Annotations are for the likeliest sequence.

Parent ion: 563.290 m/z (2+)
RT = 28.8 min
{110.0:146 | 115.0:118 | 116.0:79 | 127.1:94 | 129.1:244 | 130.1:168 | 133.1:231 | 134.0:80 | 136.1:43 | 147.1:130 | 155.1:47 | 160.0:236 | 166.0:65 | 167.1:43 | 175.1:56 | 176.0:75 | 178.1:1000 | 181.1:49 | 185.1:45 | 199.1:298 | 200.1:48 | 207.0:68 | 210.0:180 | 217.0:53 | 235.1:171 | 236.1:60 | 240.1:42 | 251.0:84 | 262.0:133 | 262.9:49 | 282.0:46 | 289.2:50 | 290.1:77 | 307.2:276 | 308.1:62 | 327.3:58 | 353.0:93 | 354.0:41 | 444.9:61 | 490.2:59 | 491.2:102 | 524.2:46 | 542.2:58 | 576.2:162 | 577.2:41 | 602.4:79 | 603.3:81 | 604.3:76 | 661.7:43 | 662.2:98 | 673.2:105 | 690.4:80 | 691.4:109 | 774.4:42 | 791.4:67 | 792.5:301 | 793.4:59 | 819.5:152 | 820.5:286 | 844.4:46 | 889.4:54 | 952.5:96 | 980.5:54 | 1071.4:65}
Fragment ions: 147.1 [y1]; 307.2 [y2]; 262.0 [y4++]; 327.3 [b2]; 490.2 [b3]; 603.3 [b4]; 690.4 [b5]; 819.5 [b6]; 129.1 [y1-H2O]; 289.2 [y2-H2O]; 290.1 [y2-NH3]; 673.2 [b5-NH3]; 136.1 [Imm-Y]
Candidate peptides:
- [Carbamidomethyl]-RIYLSEC[Carbamidomethyl]K 30%

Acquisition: Protein cleavage by trypsin. Fragmentation mode: HCD. Fragment m/z values are accurate only to about 0.5.